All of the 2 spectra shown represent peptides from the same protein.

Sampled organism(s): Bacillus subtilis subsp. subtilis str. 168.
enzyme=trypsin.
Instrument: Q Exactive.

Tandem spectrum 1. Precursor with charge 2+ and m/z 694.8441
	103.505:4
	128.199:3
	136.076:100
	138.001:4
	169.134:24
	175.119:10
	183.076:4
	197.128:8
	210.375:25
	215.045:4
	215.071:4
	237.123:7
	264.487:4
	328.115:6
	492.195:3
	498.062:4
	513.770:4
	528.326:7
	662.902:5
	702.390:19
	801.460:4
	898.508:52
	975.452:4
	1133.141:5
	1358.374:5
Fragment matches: 136.076 -> Imm-Y; 898.508 -> y8; 169.134 -> int(PV-CO); 702.390 -> y6; 175.119 -> y1; 197.128 -> int(PV); 528.326 -> y4; 328.115 -> b3; 801.460 -> y7
Best match: [-17.0265]-QDTYPVSSPQKR
Probability correct: 0.99
Competing matches: none found

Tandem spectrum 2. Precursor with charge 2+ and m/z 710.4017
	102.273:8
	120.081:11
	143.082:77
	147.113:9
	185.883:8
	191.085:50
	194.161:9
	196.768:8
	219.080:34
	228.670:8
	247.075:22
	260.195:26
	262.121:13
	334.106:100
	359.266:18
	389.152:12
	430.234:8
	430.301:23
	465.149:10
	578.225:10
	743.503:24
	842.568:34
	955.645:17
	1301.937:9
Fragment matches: 334.106 -> b3; 191.085 -> a2; 219.080 -> b2; 842.568 -> y8; 260.195 -> y2; 743.503 -> y7; 430.301 -> y4; 247.075 -> int(MD); 359.266 -> y3; 955.645 -> y9; 578.225 -> b5; 465.149 -> b4; 147.113 -> y1
Best match: SMDMIVSILAVLK
Probability correct: 0.99
Competing matches: none found

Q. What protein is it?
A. Surfactin synthase subunit 1 (srfAA, P27206).